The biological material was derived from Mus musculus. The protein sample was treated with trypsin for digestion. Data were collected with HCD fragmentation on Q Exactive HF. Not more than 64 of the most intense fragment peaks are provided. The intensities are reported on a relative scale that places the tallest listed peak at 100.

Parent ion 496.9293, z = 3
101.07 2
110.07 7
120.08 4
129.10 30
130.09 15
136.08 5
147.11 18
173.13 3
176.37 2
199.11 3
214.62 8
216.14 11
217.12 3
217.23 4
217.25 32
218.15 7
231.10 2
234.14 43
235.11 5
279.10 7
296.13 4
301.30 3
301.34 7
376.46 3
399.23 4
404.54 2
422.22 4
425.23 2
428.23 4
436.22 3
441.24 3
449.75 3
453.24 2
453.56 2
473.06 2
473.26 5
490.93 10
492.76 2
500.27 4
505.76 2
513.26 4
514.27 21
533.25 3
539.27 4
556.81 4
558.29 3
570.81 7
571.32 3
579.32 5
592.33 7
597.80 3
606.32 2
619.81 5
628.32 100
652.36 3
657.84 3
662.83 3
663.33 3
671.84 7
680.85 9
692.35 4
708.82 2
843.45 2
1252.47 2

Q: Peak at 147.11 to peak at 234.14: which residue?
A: Subtraction gives 87.03, which matches the residue mass of serine (S) (87.03).

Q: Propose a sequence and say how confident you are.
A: {"RRDQIQTELDSK": 0.99}

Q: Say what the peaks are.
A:
imm Q: 101.07
y1-H2O: 129.10
y1-NH3: 130.09
y1: 147.11
b3^2: 214.62
y2-H2O: 216.14
y2-NH3: 217.12
int(TE): 231.10
y2: 234.14
b6^2: 399.23
b3: 428.23
b7-NH3^2: 441.24
b7^2: 449.75
parent-H2O^3: 490.93
b8^2: 514.27
b4-NH3: 539.27
b9^2: 570.81
b10-NH3^2: 619.81
b10^2: 628.32
b5-NH3: 652.36
y11-H2O^2: 657.84
b11-H2O^2: 662.83
b11-NH3^2: 663.33
b11^2: 671.84
y6: 692.35

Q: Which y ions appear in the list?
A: y1, y2 and y6.

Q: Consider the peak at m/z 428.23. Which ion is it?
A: The peak at m/z 428.23 is b3: the first 3 residues (RRD), charge 1+.

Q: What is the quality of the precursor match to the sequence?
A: The calculated m/z equals 496.9303; accordingly, the error equals -2.1 ppm.